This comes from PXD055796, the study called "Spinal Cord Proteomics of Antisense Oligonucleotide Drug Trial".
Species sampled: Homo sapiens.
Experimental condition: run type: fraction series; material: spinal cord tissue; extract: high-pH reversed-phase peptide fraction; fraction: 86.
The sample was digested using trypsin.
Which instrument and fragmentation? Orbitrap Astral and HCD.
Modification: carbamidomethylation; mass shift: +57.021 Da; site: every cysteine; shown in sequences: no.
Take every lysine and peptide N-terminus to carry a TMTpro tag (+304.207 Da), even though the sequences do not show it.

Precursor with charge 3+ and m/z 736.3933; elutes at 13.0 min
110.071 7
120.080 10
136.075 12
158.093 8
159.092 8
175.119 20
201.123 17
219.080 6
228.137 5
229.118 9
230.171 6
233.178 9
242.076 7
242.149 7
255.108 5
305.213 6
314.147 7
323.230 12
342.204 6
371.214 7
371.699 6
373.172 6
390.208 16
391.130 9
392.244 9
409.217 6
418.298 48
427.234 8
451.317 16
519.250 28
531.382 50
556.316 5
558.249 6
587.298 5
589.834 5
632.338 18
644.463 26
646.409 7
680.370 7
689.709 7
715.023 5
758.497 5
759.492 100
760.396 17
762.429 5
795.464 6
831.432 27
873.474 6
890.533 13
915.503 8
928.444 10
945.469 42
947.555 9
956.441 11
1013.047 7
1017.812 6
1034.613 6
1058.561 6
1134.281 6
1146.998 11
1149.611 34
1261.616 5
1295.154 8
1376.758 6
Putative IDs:
* LLLDMGSDINAQIETNR	99%
Precursor error: -0.3 ppm | Bonds covered: 15 of 16 | Residues the ladder does not order: T15-N16
Marked peaks: y1 at 175.119; y3 at 390.208; y4 at 519.250; y5 at 632.338; y6 at 760.396; y7 at 831.432; y8 at 945.469; y9 at 1058.561; y10++ at 587.298; b1 at 418.298; b2 at 531.382; b3 at 644.463; b4 at 759.492; b5 at 890.533; b6 at 947.555; b8 at 1149.611; b10 at 1376.758; y1-NH3 at 158.093; y6-H2O++ at 371.699; y8-NH3 at 928.444; internal LD-CO at 201.123; internal LD at 229.118; internal QI at 242.149; internal NAQ at 314.147; internal LLD at 342.204; internal GSDI at 373.172; internal DMGS at 391.130; cleaved tag at 305.213